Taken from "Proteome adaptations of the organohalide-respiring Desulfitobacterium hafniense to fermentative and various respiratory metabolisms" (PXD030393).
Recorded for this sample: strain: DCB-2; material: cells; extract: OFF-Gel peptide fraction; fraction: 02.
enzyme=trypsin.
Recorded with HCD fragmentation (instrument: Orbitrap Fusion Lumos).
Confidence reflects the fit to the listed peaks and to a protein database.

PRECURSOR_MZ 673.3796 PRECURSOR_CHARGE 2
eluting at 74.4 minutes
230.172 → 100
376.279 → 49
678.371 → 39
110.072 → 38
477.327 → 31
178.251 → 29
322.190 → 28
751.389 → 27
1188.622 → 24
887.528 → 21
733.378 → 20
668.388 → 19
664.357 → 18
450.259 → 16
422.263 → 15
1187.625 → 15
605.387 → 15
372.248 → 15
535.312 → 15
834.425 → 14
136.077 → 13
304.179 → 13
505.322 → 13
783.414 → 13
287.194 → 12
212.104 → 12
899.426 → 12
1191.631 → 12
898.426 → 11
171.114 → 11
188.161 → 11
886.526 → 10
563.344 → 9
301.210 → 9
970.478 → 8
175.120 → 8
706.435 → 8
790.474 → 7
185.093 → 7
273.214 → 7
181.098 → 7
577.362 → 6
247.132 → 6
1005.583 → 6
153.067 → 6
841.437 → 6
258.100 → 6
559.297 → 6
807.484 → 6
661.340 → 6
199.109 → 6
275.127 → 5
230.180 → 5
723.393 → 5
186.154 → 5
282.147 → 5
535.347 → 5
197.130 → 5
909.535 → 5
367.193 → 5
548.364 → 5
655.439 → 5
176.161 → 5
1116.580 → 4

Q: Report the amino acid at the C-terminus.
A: K (lysine).

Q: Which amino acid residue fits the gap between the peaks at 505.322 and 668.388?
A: For a gap of 163.066, the match is tyrosine (Y), with residue mass 163.063.

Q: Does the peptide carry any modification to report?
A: Yes (a TMT 6/10/11-plex tag on the N-terminus and a TMT 6/10/11-plex tag on K7).

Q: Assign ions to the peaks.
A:
376.279	y1 +K[TMT6plex]
505.322	y2 +E
668.388	y3 +Y
783.414	y4 +D
287.194	b1 +[TMT6plex]-G
450.259	b2 +Y
563.344	b3 +I
678.371	b4 +D
841.437	b5 +Y
970.478	b6 +E
422.263	a2
535.347	a3
136.077	Imm-Y
230.172	intact tag

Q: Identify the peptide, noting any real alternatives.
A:
  [TMT6plex]-GYIDYEK[TMT6plex] (prob. 99%)